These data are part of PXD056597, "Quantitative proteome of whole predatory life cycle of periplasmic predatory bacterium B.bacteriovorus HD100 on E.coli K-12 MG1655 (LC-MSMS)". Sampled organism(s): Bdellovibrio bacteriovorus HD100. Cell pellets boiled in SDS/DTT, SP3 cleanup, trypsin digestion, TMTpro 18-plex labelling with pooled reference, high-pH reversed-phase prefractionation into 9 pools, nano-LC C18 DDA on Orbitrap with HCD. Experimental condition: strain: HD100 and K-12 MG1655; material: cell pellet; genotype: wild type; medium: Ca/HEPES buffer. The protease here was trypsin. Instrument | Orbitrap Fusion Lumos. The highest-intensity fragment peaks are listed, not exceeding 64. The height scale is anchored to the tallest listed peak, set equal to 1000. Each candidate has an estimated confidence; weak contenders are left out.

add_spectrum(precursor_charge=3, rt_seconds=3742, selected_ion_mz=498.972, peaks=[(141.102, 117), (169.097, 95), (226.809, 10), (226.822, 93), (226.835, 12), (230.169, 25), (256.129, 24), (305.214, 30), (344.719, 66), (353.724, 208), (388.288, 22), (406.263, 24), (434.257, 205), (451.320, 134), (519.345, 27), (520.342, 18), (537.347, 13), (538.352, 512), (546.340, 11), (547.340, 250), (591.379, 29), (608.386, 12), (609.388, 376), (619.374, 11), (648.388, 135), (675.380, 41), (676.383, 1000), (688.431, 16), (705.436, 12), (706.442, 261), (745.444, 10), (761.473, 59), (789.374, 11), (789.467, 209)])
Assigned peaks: 451.320: y1 +K[+304.2071], 538.352: y2 +S, 609.388: y3 +A, 706.442: y4 +P, 353.724: y4++, 434.257: b1 +[+304.2071]-E, 547.340: b2 +L, 676.383: b3 +E, 789.467: b4 +I, 520.342: y2-H2O, 591.379: y3-H2O, 688.431: y4-H2O, 344.719: y4-H2O++, 406.263: a1, 519.345: a2, 648.388: a3, 761.473: a4, 141.102: internal PA-CO, 169.097: internal PA, 256.129: internal PAS, 305.214: tag ion
Best candidate: [+304.2071]-ELEIPASK[+304.2071]
Estimated confidence: almost certain
Modified residues: a TMTpro tag on the N-terminus and a TMTpro tag on K8 | Explained intensity: 93% | Bonds covered: 7 of 7 | Protein's organism: Bdellovibrio bacteriovorus | Precursor neutral mass: 1493.894 Da